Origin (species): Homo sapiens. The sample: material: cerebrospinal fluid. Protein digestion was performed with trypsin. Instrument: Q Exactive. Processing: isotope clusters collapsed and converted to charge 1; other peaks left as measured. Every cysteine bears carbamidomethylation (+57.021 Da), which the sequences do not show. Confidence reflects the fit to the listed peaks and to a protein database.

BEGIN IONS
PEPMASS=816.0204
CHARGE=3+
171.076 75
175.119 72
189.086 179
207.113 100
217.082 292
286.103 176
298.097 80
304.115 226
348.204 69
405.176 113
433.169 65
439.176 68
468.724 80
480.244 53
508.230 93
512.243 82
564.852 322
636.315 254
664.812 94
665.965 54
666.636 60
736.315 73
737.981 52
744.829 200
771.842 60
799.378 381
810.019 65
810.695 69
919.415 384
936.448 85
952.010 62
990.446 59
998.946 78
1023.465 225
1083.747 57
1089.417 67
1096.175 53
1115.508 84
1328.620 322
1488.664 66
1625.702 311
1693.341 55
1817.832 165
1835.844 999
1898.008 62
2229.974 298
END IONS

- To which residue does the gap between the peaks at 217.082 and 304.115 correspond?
  That is a gap of 87.033, so it matches serine (S) (residue mass 87.032).

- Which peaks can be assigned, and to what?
  y1 = 175.119 | a2 = 189.086 | b2 = 217.082 | b3-18 = 286.103 | int HC = 298.097 | b3 = 304.115 | int PLH = 348.204 | b4-18 = 433.169 | y7^2 = 468.724 | y8^2 = 512.243 | y5 = 636.315 | y11^2 = 664.812 | y12-17^2 = 736.315 | y12^2 = 744.829 | y6 = 799.378 | p-18^3 = 810.019 | y7-17 = 919.415 | y7 = 936.448 | y8 = 1023.465 | y18^2 = 1115.508 | y11 = 1328.620 | y12 = 1488.664 | y13 = 1625.702 | y15-18 = 1817.832 | y15 = 1835.844 | y18 = 2229.974

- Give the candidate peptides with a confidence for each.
  TDSFCPLHCPAHSHYSICTR
How sure: 0.99

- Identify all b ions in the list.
  b2 and b3.